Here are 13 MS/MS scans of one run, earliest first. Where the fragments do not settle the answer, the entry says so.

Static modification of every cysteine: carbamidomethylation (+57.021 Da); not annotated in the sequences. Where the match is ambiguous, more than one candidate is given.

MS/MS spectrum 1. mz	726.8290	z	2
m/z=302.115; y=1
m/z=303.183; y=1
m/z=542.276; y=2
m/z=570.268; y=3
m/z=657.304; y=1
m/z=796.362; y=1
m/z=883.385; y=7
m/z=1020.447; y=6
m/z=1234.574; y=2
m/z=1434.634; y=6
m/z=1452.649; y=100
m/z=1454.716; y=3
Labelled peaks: b3-18 (302.115), y2 (303.183), a5 (542.276), b5 (570.268), b6 (657.304), y6 (796.362), y7 (883.385), y8 (1020.447), y10 (1234.574), precursor (1452.649)
Plausible peptides:
1) MSTIHSYTNDQR (90%)

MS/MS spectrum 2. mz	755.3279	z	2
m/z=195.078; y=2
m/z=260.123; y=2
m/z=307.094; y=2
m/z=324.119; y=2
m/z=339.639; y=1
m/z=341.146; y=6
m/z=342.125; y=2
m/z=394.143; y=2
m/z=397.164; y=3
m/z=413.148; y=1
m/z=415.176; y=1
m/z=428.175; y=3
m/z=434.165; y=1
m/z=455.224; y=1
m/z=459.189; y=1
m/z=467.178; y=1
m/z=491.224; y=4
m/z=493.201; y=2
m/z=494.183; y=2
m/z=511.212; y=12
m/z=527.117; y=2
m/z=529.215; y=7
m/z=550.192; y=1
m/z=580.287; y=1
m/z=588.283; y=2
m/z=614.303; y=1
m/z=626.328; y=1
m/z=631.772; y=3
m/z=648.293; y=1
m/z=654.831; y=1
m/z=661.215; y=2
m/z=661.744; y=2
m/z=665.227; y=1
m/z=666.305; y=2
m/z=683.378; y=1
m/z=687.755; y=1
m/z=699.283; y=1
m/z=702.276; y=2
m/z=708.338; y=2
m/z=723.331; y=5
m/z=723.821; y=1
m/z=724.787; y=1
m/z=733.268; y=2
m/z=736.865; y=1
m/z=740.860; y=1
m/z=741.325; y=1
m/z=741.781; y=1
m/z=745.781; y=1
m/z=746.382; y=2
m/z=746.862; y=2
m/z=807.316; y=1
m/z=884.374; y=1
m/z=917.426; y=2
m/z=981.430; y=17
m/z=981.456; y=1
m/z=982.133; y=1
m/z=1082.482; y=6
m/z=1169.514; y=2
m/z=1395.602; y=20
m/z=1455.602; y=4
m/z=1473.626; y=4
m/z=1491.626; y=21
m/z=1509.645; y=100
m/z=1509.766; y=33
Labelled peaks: b2-17 (195.078), b3-17 (324.119), b3 (341.146), b4 (428.175), y8^2 (491.224), b5-18 (511.212), b5 (529.215), int. PSW[+31.9898]M[+15.9949] (550.192), precursor-64^2 (723.331), y7 (884.374), y8-64 (917.426), y8 (981.430), y9 (1082.482), y10 (1169.514), y12 (1395.602), precursor (1509.645)
Plausible peptides:
1) NPESTPSW[+31.9898]M[+15.9949]DVAK (30%)
2) anything else (70%)

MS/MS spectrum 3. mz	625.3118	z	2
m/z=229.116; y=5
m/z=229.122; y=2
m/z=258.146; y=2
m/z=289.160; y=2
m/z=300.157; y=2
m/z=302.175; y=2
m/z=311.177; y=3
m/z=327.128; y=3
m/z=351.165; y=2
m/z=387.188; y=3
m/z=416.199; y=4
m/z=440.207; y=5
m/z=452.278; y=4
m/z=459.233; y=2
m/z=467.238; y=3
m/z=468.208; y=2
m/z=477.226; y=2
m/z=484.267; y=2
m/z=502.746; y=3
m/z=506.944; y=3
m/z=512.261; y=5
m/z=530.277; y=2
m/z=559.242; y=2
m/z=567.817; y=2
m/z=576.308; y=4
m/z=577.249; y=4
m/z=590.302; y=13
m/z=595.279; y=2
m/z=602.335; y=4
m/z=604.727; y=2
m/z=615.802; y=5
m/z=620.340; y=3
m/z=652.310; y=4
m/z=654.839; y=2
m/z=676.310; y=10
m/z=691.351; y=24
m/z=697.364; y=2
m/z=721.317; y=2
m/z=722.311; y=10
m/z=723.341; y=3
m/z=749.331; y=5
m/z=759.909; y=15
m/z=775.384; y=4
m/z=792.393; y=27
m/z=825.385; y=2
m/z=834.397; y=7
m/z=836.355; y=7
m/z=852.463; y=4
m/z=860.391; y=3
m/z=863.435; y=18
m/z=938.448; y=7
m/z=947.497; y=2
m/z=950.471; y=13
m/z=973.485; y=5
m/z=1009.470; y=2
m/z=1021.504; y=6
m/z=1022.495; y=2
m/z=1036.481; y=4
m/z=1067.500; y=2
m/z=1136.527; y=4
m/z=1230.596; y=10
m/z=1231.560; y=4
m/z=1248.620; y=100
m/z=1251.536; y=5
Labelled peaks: b2 (229.116), b3 (300.157), b4 (387.188), b5-18 (440.207), y3-17 (459.233), y9-17^2 (502.746), y4 (590.302), y5 (691.351), y6-17 (775.384), y6 (792.393), y7 (863.435), y8 (950.471), y9 (1021.504), y10 (1136.527)
Plausible peptides:
1) LDASATTNW[+15.9949]VR (70%)
2) anything else (30%)

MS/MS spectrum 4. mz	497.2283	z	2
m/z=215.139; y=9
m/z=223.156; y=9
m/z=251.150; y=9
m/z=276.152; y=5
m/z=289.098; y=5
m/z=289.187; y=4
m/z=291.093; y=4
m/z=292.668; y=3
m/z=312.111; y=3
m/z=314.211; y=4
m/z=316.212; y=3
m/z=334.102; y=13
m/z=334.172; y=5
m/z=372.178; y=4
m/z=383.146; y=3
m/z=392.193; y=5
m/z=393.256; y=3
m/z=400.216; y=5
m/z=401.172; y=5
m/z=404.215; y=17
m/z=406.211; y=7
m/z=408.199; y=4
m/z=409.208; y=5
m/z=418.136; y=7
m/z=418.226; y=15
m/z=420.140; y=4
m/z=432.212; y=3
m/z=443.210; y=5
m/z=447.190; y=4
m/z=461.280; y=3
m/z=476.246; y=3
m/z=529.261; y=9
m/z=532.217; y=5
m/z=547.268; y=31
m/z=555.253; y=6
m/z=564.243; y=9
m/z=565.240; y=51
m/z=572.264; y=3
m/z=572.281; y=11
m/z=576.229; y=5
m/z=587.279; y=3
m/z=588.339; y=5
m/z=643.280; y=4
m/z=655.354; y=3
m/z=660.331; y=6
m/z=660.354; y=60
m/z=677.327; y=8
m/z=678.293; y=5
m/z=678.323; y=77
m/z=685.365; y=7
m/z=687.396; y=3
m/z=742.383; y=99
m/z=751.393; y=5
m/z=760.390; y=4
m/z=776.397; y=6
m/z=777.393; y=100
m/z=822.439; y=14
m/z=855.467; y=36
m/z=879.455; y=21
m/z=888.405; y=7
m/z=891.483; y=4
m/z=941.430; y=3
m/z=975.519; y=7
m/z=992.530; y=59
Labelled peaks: y3 (289.187), b2 (334.102), y4-18 (400.216), y4 (418.226), b3 (447.190), y5-18 (529.261), y5 (547.268), b4 (576.229), y6 (660.354)
Plausible peptides:
1) DW[+31.9898]LEEAAK (90%)

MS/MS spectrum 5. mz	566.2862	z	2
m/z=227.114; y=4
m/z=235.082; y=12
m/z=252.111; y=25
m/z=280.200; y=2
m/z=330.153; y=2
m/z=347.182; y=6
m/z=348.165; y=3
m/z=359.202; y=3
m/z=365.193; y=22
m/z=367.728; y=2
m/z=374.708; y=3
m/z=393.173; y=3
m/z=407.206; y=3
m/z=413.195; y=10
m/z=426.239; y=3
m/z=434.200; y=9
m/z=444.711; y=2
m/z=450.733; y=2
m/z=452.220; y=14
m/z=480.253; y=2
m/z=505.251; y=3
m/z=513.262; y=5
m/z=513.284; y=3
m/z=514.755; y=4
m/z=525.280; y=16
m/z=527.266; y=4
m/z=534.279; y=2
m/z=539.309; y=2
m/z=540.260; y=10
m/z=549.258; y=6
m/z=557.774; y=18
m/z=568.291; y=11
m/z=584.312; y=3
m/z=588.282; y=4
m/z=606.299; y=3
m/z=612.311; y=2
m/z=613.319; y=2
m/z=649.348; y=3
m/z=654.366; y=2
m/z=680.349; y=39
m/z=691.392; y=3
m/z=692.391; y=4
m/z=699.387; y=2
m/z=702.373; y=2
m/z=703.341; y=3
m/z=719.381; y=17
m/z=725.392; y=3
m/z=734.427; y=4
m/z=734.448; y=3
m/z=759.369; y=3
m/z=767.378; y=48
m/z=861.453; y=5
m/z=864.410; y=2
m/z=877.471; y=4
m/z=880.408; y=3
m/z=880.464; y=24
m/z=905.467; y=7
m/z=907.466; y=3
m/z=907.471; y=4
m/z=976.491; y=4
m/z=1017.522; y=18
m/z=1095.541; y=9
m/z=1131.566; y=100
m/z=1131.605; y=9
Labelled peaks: y2 (227.114), b2-17 (235.082), b2 (252.111), b3-18 (347.182), b3-17 (348.165), b3 (365.193), y3 (413.195), b4 (452.220), int. PGLWA (525.280), precursor-17^2 (557.774), b6-18 (588.282), b6 (606.299), y6 (680.349), b7 (719.381), y7 (767.378), a8 (877.471), y8 (880.464), b8 (905.467), b9 (976.491), y9 (1017.522), precursor (1131.566)
Plausible peptides:
1) NHLSPGLWAH (99%)

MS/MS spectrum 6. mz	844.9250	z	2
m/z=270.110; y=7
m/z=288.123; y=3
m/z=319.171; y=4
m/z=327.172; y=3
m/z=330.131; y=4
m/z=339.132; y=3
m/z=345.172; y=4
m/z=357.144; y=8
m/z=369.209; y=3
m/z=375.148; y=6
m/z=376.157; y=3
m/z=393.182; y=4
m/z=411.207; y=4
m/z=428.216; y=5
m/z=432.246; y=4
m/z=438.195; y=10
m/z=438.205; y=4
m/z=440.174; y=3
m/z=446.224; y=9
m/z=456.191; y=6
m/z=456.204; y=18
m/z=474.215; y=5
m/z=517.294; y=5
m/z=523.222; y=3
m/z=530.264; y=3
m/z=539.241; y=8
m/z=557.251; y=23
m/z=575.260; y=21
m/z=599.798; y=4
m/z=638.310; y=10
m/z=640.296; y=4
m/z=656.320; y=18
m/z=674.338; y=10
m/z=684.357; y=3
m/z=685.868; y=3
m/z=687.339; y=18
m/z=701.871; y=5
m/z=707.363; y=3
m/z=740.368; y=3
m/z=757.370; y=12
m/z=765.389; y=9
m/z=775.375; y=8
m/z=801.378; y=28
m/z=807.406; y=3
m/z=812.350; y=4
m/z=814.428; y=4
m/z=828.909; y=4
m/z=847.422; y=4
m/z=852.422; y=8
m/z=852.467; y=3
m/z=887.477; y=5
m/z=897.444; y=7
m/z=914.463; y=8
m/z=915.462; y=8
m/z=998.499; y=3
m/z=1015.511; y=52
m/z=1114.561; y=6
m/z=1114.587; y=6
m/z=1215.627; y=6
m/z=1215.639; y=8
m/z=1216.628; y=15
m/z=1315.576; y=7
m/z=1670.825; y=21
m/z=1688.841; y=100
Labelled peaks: b3-18 (270.110), b3 (288.123), y3 (319.171), b4-18 (357.144), b4 (375.148), y4 (432.246), a5 (446.224), b5-18 (456.204), b5 (474.215), y5-17 (530.264), b6-18 (557.251), b6 (575.260), y12-17^2 (599.798), b7-18 (656.320), b7 (674.338), y7 (687.339), b8-18 (757.370), b8 (775.375), y8 (801.378), y16-18^2 (807.406), y9-17 (897.444), y9 (914.463), y9 iso1 (915.462), y10-17 (998.499), y10 (1015.511), y11 (1114.587), y12 (1215.627), precursor (1688.841)
Plausible peptides:
1) GTESVTVTLNGT[-18.0106]DISGR (55%)
2) GTESVTVTLNGTD[-18.0106]ISGR (30%)
3) anything else (15%)
Same sequence; the site is what is uncertain.

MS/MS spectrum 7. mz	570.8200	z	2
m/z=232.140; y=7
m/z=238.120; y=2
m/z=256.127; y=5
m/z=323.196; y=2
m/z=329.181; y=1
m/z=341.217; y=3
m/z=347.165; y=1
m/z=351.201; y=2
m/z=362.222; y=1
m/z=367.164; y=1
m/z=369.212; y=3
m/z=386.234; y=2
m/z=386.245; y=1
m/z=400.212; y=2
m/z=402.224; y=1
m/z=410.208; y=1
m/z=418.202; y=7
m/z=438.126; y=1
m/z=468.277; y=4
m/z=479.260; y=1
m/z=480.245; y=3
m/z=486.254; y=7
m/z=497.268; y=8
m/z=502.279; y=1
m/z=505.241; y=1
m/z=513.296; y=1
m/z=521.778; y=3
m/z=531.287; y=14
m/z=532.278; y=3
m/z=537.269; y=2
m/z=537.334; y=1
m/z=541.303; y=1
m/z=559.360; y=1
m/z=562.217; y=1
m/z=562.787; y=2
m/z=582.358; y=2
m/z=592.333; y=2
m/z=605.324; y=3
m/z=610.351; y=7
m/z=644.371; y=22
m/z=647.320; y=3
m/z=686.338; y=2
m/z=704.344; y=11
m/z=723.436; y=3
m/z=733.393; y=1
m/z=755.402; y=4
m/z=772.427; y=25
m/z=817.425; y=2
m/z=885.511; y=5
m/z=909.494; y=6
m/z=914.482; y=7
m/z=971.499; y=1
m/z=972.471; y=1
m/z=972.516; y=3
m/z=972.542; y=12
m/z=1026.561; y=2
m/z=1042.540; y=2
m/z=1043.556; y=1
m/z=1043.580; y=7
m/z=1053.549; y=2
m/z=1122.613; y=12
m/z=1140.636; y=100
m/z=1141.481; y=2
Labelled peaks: y2 (232.140), b3-18 (238.120), b3 (256.127), int. SLQ (329.181), a4 (341.217), y3 (347.165), b4-18 (351.201), b4 (369.212), y4 (418.202), b5-18 (479.260), b5-17 (480.245), b5 (497.268), y5 (531.287), a6 (582.358), b6 (610.351), y6 (644.371), b7 (723.436), y7-17 (755.402), y7 (772.427), y8 (885.511), b9 (909.494), y9 (972.542), y10-17 (1026.561), y10 (1043.580), precursor (1140.636)
Plausible peptides:
1) PASLQLIADGR (99%)

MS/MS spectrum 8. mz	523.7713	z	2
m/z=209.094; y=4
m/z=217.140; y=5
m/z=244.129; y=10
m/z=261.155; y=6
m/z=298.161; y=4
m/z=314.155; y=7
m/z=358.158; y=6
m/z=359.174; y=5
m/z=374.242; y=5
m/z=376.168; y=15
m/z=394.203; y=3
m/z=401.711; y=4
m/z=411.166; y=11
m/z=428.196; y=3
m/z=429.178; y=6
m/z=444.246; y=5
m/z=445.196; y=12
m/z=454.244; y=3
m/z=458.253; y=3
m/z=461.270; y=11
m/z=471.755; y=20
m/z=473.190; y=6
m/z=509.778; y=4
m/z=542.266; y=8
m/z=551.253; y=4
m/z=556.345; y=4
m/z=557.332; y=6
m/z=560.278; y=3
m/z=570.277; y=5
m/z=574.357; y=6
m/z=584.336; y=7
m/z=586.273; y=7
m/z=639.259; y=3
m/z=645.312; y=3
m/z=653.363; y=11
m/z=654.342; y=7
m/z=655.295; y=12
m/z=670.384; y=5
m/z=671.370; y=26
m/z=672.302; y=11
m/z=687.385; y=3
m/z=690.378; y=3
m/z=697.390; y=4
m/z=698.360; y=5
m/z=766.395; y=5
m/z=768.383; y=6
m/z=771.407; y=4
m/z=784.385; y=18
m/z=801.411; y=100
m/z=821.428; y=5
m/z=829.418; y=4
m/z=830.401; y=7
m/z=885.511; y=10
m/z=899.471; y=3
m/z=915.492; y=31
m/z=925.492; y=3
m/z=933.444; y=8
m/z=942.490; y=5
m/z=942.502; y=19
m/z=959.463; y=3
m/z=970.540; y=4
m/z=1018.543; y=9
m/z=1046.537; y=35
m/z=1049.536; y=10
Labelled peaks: a2 (217.140), y2-17 (244.129), y2 (261.155), b3-18 (358.158), y3 (374.242), b3 (376.168), y7^2 (401.711), int. MN[-17.0265]LS (429.178), y4-17 (444.246), a4 (445.196), y8^2 (458.253), y4 (461.270), b4 (473.190), y5-18 (556.345), y5-17 (557.332), y5 (574.357), b5 (586.273), y6-18 (653.363), y6-17 (654.342), b6-18 (655.295), y6 (671.370), b7-18 (768.383), y8 (915.492), precursor (1046.537)
Plausible peptides:
1) MLMN[-17.0265]LSINK (35%)
2) MLMN[-17.0265]ISINK (35%)
3) anything else (30%)
Mass alone cannot separate the I and L versions.

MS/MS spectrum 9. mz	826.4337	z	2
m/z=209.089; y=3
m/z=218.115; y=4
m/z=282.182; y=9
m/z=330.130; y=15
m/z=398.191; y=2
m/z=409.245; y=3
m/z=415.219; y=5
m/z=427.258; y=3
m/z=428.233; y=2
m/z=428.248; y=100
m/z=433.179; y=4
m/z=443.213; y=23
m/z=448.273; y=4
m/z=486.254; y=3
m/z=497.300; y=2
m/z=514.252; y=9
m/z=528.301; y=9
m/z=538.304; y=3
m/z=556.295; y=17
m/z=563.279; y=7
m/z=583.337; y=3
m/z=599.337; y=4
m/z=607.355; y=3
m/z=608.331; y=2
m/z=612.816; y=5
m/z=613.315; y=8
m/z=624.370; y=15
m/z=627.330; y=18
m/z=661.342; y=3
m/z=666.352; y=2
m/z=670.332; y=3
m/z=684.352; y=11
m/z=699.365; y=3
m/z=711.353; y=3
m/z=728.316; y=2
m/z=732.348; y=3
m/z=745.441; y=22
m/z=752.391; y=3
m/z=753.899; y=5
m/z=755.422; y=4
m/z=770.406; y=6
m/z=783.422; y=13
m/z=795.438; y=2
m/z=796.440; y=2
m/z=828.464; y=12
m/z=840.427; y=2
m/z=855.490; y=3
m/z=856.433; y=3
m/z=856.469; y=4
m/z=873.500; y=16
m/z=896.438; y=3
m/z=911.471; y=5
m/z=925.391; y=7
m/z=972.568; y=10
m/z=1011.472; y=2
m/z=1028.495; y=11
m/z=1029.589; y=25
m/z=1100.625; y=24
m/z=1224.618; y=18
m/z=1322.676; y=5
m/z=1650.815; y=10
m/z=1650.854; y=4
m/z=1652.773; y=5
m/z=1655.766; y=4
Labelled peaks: y2 (218.115), int. PLA (282.182), y4 (428.248), b5 (497.300), y6-17 (607.355), y6 (624.370), b7 (699.365), b8-18 (752.391), b8 (770.406), y8 (795.438), b10-18 (896.438), b11-17 (1011.472), b11 (1028.495), b13 (1224.618)
Plausible peptides:
1) VGIQVSDASGNPVPLAQ (90%)

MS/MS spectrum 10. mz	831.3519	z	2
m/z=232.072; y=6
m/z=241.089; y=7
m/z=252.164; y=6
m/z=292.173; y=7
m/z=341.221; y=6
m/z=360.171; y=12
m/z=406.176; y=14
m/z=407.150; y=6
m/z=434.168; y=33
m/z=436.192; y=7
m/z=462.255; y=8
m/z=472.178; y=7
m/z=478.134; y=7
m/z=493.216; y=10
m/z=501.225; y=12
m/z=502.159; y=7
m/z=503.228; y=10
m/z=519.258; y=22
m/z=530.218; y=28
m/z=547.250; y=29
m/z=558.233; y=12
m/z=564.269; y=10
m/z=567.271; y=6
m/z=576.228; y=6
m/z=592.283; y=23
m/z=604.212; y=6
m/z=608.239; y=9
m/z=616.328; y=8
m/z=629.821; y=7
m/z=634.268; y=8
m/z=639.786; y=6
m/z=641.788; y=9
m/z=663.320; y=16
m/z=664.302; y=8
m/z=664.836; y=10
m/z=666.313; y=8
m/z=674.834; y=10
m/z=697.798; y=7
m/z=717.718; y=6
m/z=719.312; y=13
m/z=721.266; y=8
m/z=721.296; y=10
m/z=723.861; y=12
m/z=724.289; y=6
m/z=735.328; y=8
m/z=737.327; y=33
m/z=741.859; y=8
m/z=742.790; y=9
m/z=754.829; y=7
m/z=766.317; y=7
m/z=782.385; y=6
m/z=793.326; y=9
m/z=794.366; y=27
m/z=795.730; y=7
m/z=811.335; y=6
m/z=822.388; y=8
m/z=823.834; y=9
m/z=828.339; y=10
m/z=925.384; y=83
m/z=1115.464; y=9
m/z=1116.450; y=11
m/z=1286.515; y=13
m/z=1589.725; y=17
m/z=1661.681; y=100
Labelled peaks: b4 (434.168), y3 (436.192), a5 (519.258), b5-17 (530.218), b5 (547.250), y9^2 (558.233), y5 (608.239), b6-18 (719.312), b6 (737.327), y7 (828.339), y8 (925.384), y9 (1115.464)
Plausible peptides:
1) DGNFIW[+3.9949]PGYGDNM[+15.9949]R (40%)
2) anything else (60%)

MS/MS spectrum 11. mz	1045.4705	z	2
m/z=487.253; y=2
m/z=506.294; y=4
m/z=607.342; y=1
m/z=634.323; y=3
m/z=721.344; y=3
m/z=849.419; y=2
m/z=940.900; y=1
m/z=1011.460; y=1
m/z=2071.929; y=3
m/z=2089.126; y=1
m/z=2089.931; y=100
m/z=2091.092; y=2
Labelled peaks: b4 (487.253), y4 (506.294), y5 (607.342), b5 (634.323), b6 (721.344), b8 (849.419), precursor (2089.931)
Plausible peptides:
1) PLFEFSGACAGCGETPYVK (90%)

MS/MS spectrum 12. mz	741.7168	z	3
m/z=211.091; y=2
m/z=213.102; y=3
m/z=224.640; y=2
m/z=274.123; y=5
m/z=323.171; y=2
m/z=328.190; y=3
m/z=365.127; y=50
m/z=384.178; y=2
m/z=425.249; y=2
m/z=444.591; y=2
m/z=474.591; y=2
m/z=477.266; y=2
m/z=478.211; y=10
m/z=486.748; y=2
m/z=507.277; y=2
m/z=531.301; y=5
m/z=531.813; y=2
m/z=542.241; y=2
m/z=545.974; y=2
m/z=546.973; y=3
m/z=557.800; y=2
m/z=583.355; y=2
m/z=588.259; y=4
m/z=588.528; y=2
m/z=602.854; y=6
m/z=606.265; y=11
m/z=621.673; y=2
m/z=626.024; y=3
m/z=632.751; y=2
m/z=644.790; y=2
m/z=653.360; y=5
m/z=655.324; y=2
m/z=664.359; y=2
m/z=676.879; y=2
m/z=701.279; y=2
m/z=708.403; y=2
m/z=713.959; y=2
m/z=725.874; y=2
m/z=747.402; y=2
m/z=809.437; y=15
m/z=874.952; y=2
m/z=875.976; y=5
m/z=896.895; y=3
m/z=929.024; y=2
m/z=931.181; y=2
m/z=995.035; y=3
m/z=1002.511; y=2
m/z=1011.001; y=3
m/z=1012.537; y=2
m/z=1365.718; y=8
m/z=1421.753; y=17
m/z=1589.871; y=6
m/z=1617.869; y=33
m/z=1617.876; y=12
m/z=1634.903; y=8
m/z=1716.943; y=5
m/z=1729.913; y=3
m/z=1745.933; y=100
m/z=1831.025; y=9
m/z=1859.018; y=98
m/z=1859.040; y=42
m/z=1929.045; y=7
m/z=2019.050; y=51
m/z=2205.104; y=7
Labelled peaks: int. IC (274.123), y2 (365.127), b5 (425.249), y3 (478.211), y4-18 (588.259), b12^2 (602.854), y4 (606.265), b7 (653.360), b16^2 (809.437), b14 (1421.753), a16 (1589.871), b16 (1617.876), b17 (1745.933), a18 (1831.025), b18 (1859.018), b19 (2019.050)
Plausible peptides:
1) AAGKPIDKPNLVCGPVQICW (90%)

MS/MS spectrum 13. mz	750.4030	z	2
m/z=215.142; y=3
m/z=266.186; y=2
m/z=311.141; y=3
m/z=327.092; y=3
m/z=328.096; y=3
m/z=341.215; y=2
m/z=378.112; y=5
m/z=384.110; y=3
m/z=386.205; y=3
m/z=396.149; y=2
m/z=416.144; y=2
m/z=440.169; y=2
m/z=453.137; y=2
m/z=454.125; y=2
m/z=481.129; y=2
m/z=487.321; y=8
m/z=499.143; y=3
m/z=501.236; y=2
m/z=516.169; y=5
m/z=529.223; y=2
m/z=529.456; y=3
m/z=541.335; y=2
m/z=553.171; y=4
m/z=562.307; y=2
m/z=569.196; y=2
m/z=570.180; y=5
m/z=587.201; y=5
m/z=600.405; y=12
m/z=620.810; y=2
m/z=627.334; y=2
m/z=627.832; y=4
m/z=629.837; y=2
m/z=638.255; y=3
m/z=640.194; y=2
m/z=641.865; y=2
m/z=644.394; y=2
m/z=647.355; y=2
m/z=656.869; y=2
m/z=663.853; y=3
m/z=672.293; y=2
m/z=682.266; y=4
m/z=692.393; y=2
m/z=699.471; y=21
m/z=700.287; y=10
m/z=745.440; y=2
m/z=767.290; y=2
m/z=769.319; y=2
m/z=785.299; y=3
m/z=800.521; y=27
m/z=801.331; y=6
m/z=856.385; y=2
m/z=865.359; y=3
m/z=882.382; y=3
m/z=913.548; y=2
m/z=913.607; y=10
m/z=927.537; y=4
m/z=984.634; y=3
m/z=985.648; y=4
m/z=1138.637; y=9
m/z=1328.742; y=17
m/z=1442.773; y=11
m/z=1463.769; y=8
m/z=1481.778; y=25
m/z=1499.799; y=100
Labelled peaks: b4-17 (327.092), int. LNI (341.215), b5-17 (384.110), y4 (487.321), b6-17 (499.143), b6 (516.169), y10-18^2 (541.335), b7-18 (569.196), b7-17 (570.180), b7 (587.201), y5 (600.405), a8 (672.293), b8-18 (682.266), y6 (699.471), b8 (700.287), y7 (800.521), b9 (801.331), b10-18 (882.382), y8 (913.607), y9 (984.634), y13 (1328.742), y14 (1442.773), precursor (1499.799)
Plausible peptides:
1) GNN[+0.9840]GGDALTVLNILK (90%)
2) GN[+0.9840]NGGDALTVLNILK (5%)
Same sequence; the site is what is uncertain.

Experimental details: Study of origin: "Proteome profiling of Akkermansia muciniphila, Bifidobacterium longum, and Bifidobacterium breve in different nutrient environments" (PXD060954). This one is from Akkermansia muciniphila ATCC BAA-835. The peptides result from digestion with trypsin. Instrument | timsTOF Pro.